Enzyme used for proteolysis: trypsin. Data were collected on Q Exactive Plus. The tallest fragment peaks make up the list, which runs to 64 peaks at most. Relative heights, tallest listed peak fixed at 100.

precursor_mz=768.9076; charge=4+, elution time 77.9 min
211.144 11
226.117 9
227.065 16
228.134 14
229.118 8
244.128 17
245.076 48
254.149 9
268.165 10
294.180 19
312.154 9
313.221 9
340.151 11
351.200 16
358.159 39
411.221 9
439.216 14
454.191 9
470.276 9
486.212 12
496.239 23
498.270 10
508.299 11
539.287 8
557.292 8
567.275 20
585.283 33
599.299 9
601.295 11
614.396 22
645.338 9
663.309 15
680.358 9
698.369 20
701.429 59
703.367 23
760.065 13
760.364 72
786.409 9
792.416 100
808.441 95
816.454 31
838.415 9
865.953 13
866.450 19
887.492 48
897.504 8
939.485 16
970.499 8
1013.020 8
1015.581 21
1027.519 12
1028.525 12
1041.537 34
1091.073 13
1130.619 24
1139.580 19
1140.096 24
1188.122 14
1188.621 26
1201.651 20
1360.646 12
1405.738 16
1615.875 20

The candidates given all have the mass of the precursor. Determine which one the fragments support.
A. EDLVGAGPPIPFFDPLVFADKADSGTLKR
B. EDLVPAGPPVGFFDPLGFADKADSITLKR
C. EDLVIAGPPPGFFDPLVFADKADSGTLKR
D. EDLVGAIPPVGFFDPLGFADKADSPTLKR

Answer: D

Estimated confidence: 0.99
Fragment annotation: y5 at 614.396, y6 at 701.429, y7 at 816.454, y8 at 887.492, y9 at 1015.581, y9++ at 508.299, y10 at 1130.619, y11 at 1201.651, y13 at 1405.738, y13++ at 703.367, y15 at 1615.875, y15++ at 808.441, y16++ at 865.953, y17++ at 939.485, y18++ at 1013.020, y19++ at 1041.537, y20++ at 1091.073, y21++ at 1139.580, y21+++ at 760.065, y22++ at 1188.122, y22+++ at 792.416, b2 at 245.076, b3 at 358.159, b6 at 585.283, b7 at 698.369, y10-NH3++ at 557.292, b2-H2O at 227.065, b3-H2O at 340.151, b4-H2O at 439.216, b5-H2O at 496.239, b6-H2O at 567.275, b7-H2O at 680.358, internal IP at 211.144, internal VGA at 228.134, internal DL at 229.118, internal DK at 244.128, internal PVG at 254.149, internal PLG at 268.165, internal PPV at 294.180, internal PPVG at 351.200, internal PPVGF at 498.270, internal PLGFAD at 601.295, internal PPVGFF at 645.338, internal PVGFFD at 663.309, y16++ M+1 at 866.450, y22++ M+1 at 1188.621